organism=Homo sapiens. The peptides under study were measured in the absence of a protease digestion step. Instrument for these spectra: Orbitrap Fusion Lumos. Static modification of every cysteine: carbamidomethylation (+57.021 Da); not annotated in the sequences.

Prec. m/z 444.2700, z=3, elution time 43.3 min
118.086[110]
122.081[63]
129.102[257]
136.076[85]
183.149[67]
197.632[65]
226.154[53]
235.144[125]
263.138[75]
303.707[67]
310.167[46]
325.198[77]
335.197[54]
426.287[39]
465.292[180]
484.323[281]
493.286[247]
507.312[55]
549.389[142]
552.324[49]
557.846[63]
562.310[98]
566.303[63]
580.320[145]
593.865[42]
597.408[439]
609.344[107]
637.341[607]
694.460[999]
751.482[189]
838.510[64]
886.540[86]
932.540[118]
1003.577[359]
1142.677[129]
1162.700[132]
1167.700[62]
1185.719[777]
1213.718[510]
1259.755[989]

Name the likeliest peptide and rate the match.
APRPASGPIRPIV
How sure: 99%

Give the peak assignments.
* 118.086 = y1
* 310.167 = b7-H2O^2
* 325.198 = b3
* 465.292 = a5
* 484.323 = y4
* 493.286 = b5
* 552.324 = a6
* 562.310 = b6-H2O
* 566.303 = internal PRPASG
* 580.320 = b6
* 597.408 = y5
* 609.344 = a7
* 637.341 = b7
* 694.460 = y6
* 751.482 = y7
* 838.510 = y8
* 1003.577 = b10
* 1162.700 = y11
* 1185.719 = a12
* 1213.718 = b12
* 1259.755 = y12

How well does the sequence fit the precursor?
Using the theoretical m/z of 444.2700, one obtains an error of +0.1 ppm.

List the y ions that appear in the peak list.
y1, y4, y5, y6, y7, y8, y11 and y12.

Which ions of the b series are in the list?
b3, b5, b6, b7, b10 and b12.